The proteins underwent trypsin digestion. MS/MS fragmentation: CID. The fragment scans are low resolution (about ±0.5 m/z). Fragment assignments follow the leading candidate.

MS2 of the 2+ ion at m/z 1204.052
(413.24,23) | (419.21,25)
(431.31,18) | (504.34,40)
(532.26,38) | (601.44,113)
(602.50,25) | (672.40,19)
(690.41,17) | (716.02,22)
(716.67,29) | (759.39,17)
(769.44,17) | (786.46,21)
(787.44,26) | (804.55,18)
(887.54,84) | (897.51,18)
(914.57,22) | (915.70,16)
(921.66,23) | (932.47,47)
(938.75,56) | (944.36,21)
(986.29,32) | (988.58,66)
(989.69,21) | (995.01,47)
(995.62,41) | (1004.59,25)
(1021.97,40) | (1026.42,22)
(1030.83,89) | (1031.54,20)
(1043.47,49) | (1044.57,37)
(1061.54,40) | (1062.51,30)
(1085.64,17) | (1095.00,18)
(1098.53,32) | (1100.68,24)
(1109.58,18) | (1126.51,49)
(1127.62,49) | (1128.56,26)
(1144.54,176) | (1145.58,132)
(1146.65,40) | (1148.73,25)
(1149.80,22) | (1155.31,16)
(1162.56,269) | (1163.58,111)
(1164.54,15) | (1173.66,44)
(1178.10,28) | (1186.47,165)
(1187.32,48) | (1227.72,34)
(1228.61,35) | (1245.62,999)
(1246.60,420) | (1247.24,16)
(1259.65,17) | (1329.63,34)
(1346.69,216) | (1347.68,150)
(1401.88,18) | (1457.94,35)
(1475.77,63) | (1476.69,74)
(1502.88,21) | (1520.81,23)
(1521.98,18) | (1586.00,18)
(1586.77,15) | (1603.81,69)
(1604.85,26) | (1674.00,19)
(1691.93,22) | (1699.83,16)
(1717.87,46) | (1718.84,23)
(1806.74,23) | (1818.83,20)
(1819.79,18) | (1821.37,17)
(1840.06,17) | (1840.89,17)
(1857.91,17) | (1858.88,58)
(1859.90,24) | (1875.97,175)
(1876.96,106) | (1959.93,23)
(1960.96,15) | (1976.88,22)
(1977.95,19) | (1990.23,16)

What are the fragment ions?
y4 = 431.31 | y6 = 601.44 | y9 = 887.54 | y10 = 988.58 | y11 = 1148.73 | y12 = 1245.62 | y13 = 1346.69 | y14 = 1475.77 | y15 = 1603.81 | y16 = 1717.87 | y17 = 1818.83 | y18 = 1875.97 | y19²⁺ = 995.01 | y20²⁺ = 1030.83 | b4 = 419.21 | b5 = 532.26 | b7 = 690.41 | b9 = 932.47 | b10 = 1061.54 | b11 = 1162.56 | b12 = 1259.65 | b14 = 1520.81 | b16 = 1691.93 | b17 = 1806.74 | b19 = 1976.88 | y4-H2O = 413.24 | y12-H2O = 1227.72 | y12-NH3 = 1228.61 | y13-NH3 = 1329.63 | y16-H2O = 1699.83 | y18-H2O = 1857.91 | y18-NH3 = 1858.88 | b7-H2O = 672.40 | b8-H2O = 786.46 | b8-NH3 = 787.44 | b9-H2O = 914.57 | b10-H2O = 1043.47 | b11-H2O = 1144.54 | b14-H2O = 1502.88 | b19-NH3 = 1959.93 | a5 = 504.34 | y6 isotope = 602.50 | b9-H2O isotope = 915.70 | y10 isotope = 989.69 | b10 isotope = 1062.51 | y11 isotope = 1149.80 | b11 isotope = 1163.58 | y12 isotope = 1246.60 | y13 isotope = 1347.68 | b14 isotope = 1521.98 | y15 isotope = 1604.85 | y16 isotope = 1718.84 | y17 isotope = 1819.79 | y18-NH3 isotope = 1859.90 | y18 isotope = 1876.96 | b19-NH3 isotope = 1960.96 | b19 isotope = 1977.95

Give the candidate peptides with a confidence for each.
FAEAIGTNQETPC(cam)TGNDGLQAGR
Probability: 0.99

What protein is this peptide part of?
Uncharacterized oxidoreductase YrbE (yrbE, O05389), residues 294 to 316.

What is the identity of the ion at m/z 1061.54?
The peak at m/z 1061.54 belongs to b10, i.e. the first 10 residues (FAEAIGTNQE), charge 1+.